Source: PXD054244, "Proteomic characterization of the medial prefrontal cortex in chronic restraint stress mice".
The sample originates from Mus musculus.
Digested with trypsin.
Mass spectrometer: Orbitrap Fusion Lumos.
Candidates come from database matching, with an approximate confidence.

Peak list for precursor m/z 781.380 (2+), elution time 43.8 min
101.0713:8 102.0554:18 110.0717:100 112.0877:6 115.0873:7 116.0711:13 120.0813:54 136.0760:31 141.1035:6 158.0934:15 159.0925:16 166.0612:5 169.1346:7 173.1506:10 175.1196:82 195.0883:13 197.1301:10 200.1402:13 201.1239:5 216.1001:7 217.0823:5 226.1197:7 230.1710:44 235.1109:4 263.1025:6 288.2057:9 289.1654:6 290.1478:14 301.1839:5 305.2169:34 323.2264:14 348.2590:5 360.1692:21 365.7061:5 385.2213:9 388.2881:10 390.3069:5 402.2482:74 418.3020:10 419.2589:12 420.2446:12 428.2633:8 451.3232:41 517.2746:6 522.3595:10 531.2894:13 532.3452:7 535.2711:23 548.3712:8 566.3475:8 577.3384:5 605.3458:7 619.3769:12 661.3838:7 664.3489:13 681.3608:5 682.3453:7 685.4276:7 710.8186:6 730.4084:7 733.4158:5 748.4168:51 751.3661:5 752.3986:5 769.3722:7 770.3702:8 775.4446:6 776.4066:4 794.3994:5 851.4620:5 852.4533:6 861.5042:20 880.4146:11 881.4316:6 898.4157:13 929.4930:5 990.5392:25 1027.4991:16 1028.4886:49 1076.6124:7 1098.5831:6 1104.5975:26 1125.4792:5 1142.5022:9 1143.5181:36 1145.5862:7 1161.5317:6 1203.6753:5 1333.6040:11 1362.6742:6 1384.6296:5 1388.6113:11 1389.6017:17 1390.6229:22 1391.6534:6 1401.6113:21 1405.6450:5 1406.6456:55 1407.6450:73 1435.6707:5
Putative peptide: [+304.2071]-DDFSEFDNLR
Certainty: 99%
Mods: a TMTpro tag on the N-terminus; Calculated monoisotopic mass: 1560.7381 Da; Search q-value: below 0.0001; Protein's organism: Mus musculus; Measured neutral mass: 1560.745 Da
Fragment assignments:
* 175.1196 = y1
* 288.2057 = y2
* 402.2482 = y3
* 517.2746 = y4
* 664.3489 = y5
* 880.4146 = y7
* 1027.4991 = y8
* 1142.5022 = y9
* 420.2446 = b1
* 535.2711 = b2
* 682.3453 = b3
* 769.3722 = b4
* 898.4157 = b5
* 158.0934 = y1-NH3
* 385.2213 = y3-NH3
* 1125.4792 = y9-NH3
* 751.3661 = b4-H2O
* 102.0554 = immonium E
* 112.0877 = immonium R-NH3
* 120.0813 = immonium F
* 305.2169 = tag ion